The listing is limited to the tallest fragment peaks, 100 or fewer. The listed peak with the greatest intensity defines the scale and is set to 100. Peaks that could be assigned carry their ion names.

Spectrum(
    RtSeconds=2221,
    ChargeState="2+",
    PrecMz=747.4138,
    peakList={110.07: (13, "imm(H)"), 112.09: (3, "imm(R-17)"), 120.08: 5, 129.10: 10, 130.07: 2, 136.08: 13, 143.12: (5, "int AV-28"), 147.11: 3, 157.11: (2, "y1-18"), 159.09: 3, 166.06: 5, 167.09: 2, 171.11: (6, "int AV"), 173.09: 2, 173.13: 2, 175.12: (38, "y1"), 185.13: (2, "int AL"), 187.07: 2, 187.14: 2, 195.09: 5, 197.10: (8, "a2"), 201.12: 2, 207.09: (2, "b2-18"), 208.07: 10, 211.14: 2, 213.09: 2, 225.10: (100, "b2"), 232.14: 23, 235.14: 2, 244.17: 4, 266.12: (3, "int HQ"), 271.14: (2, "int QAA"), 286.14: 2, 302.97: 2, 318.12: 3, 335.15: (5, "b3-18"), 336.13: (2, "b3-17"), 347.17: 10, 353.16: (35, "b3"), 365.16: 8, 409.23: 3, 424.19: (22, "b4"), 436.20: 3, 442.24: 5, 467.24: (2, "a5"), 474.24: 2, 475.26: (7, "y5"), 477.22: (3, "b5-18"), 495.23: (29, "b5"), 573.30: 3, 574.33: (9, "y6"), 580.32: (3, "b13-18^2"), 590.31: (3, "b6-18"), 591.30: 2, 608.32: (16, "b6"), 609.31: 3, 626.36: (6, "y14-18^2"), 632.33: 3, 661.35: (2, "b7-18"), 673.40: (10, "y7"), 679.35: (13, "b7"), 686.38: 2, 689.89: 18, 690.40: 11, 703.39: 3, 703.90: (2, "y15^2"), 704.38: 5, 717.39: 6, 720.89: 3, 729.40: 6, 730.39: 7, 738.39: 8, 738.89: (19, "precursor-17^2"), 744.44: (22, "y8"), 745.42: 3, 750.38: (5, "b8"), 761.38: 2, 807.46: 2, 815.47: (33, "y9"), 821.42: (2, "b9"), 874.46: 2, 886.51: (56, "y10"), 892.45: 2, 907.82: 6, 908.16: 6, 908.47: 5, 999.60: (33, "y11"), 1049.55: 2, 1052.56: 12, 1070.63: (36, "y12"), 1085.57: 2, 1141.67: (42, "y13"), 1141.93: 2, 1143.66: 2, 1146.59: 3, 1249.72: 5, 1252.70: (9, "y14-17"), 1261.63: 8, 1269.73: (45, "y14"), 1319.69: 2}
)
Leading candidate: SHQAALAAAVVSAAAR [almost certain]
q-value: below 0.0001
Protein match: TetR-family transcriptional regulator (FRAAL3566, Q0RJV1)
Protein positions: 160-175
Organism: Frankia alni
Neutral mass: 1492.813 Da
Stretches of unproven order: S12-A15

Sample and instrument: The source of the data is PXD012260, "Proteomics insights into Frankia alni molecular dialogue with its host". The sample material stems from Frankia alni ACN14a. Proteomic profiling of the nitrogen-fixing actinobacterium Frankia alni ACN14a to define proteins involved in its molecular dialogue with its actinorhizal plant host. Recorded for this sample: strain: ACN14a. Cleavage enzyme: trypsin. Acquired on Q Exactive.